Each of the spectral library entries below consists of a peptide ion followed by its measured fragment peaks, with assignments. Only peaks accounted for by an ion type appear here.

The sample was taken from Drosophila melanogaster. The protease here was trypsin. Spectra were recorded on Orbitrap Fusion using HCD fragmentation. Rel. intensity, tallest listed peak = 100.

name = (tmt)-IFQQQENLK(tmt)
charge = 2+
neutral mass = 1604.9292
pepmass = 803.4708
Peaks
<p m="120.081" h="3"/> = immonium F, <p m="230.170" h="100"/> = cleaved tag, <p m="276.133" h="3"/> = FQ internal, <p m="315.258" h="25"/> = a1,
<p m="343.253" h="37"/> = b1, <p m="376.275" h="39"/> = y1, <p m="462.326" h="5"/> = a2, <p m="489.358" h="12"/> = y2,
<p m="490.321" h="20"/> = b2, <p m="590.385" h="5"/> = a3, <p m="603.401" h="14"/> = y3, <p m="618.380" h="17"/> = b3,
<p m="718.443" h="5"/> = a4, <p m="732.443" h="13"/> = y4, <p m="746.438" h="13"/> = b4, <p m="794.464" h="3"/> = prec-H2O^2,
<p m="794.957" h="13"/> = prec-NH3^2, <p m="843.476" h="5"/> = y5-NH3, <p m="846.502" h="4"/> = a5, <p m="860.502" h="12"/> = y5,
<p m="874.497" h="10"/> = b5, <p m="971.533" h="6"/> = y6-NH3, <p m="975.546" h="2"/> = a6, <p m="988.560" h="10"/> = y6,
<p m="1003.538" h="11"/> = b6, <p m="1116.619" h="6"/> = y7, <p m="1117.577" h="11"/> = b7, <p m="1230.666" h="7"/> = b8,
<p m="1246.660" h="3"/> = y8-NH3, <p m="1263.686" h="18"/> = y8
//
Estimated probability: 0.99

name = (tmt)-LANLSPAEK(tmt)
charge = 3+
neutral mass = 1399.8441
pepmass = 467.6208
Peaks
<p m="141.102" h="10"/> = PA-CO internal, <p m="157.097" h="1"/> = SP-CO internal, <p m="169.097" h="7"/> = PA internal, <p m="185.092" h="1"/> = SP internal,
<p m="230.170" h="31"/> = cleaved tag, <p m="244.157" h="1"/> = y2-H2O^2, <p m="298.139" h="2"/> = PAE internal, <p m="315.258" h="9"/> = a1,
<p m="337.207" h="8"/> = y4^2, <p m="343.253" h="19"/> = b1, <p m="376.275" h="27"/> = y1, <p m="386.295" h="3"/> = a2,
<p m="414.290" h="25"/> = b2, <p m="487.307" h="8"/> = y2-H2O, <p m="500.338" h="11"/> = a3, <p m="505.317" h="33"/> = y2,
<p m="528.333" h="100"/> = b3, <p m="558.344" h="1"/> = y3-H2O, <p m="576.354" h="43"/> = y3, <p m="613.422" h="17"/> = a4,
<p m="641.417" h="31"/> = b4, <p m="673.407" h="45"/> = y4, <p m="700.454" h="5"/> = a5, <p m="710.438" h="7"/> = b5-H2O,
<p m="728.449" h="10"/> = b5, <p m="760.438" h="2"/> = y5
//
Estimated probability: 0.99